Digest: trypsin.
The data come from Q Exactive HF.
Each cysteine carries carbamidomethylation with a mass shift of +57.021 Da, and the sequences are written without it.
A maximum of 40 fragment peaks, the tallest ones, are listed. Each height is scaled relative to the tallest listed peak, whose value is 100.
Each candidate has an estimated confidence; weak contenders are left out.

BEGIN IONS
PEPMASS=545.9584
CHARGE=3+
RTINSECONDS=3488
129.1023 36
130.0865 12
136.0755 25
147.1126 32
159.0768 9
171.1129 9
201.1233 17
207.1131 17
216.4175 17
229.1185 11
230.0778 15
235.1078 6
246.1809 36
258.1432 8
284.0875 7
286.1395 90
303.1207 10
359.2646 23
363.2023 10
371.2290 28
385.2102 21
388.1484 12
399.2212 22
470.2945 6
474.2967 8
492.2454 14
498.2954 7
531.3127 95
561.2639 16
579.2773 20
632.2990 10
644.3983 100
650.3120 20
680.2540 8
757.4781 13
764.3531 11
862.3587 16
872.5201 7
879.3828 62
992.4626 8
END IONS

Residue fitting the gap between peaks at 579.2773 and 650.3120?
The residue mass of alanine (A) is 71.0371, which matches the gap of 71.0347.

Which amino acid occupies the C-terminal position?
K, lysine.

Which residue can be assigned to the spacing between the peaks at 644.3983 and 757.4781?
Gap of 113.0798 observed, consistent with residue mass 113.0841 for leucine or isoleucine (L/I).

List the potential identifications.
KAYESANDLLGDIVK
Chance of being right: 0.99
Also possible: none

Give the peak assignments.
{"y1": 147.1126, "y2": 246.1809, "y3": 359.2646, "y4": 474.2967, "y5": 531.3127, "y6": 644.3983, "y7": 757.4781, "b3": 363.2023, "b4": 492.2454, "b5": 579.2773, "b6": 650.3120, "b7": 764.3531, "b8": 879.3828, "b9": 992.4626, "y1-18": 129.1023, "y1-17": 130.0865, "b5-18": 561.2639, "b6-18": 632.2990, "b8-17": 862.3587, "int. SA": 159.0768, "int. LG": 171.1129, "int. DL-28": 201.1233, "int. AY-28": 207.1131, "int. DL": 229.1185, "int. ND": 230.0778, "int. AY": 235.1078, "int. LGD": 286.1395, "int. GDIV": 385.2102, "int. SAND": 388.1484, "int. DLLG": 399.2212, "Imm-Y": 136.0755}

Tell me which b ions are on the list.
b3, b4, b5, b6, b7, b8 and b9.

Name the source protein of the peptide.
Pyruvate carboxylase (KXV57_001557, A0A8H4IDC9), residues 905 to 919.

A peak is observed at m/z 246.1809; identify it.
m/z 246.1809 = y2; the last 2 residues (VK), charge 1+.

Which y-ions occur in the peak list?
y1, y2, y3, y4, y5, y6 and y7.